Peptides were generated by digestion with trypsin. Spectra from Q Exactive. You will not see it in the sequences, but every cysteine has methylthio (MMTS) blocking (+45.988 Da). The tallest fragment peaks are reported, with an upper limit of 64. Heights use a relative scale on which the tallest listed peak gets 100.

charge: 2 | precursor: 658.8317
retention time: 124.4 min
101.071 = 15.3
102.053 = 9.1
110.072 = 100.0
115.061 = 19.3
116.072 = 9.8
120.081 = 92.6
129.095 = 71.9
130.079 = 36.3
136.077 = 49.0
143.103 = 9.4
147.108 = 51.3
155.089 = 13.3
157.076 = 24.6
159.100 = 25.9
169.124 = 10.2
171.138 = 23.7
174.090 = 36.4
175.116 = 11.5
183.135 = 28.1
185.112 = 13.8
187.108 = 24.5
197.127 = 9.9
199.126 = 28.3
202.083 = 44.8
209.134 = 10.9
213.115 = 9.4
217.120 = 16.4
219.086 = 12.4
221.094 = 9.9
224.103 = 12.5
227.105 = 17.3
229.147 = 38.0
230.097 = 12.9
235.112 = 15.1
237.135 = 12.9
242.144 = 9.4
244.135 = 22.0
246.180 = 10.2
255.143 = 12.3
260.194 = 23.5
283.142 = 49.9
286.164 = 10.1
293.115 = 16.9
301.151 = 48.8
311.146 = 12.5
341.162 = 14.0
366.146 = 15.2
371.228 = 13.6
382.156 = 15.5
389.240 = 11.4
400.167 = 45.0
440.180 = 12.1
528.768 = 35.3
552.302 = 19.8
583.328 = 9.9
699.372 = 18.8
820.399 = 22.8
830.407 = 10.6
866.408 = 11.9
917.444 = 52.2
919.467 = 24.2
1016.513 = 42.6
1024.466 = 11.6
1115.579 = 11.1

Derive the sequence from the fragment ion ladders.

From precursor m/z 658.8317 and charge 2+, the neutral mass comes to 1315.649 Da.

We read the y series from the C-terminus, starting from water plus a proton (19.018):
y2 260.194: +241.176 = maybe K + L/I; order not shown
y3 389.240: +129.046 = E
y4 552.302: +163.062 = Y
y5 699.372: +147.070 = F
y6 830.407: +131.035 = M
y7 917.444: +87.037 = S
y8 1016.513: +99.069 = V
y9 1115.579: +99.066 = V
The gap from the last y ion to the whole peptide (MH+) is 201.08, which corresponds to maybe N + S; order not shown

b ions read from the N-terminal end; the starting point is a proton (1.007):
b2 202.083: +201.076 = maybe N + S; order not shown
b3 301.151: +99.068 = V

The steps fix [201.076 Da]VVSMFYE[241.176 Da], where a mass stands for residues that they leave open.

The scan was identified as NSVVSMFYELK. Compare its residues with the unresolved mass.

201.076: NS, 201.075 by calculation
241.176: LK, 241.179 by calculation
The whole peptide comes to 1315.648 Da, against 1315.649 measured.

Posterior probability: 99%
Fragment ions: {"260.19": "y2 +LK", "389.24": "y3 +E", "552.30": "y4 +Y", "699.37": "y5 +F", "830.41": "y6 +M", "917.44": "y7 +S", "1016.51": "y8 +V", "1115.58": "y9 +V", "202.08": "b2 +NS", "301.15": "b3 +V", "371.23": "y3-18", "283.14": "b3-18", "174.09": "a2", "366.15": "SMF internal", "440.18": "FYE internal", "120.08": "imm(F)", "136.08": "imm(Y)"}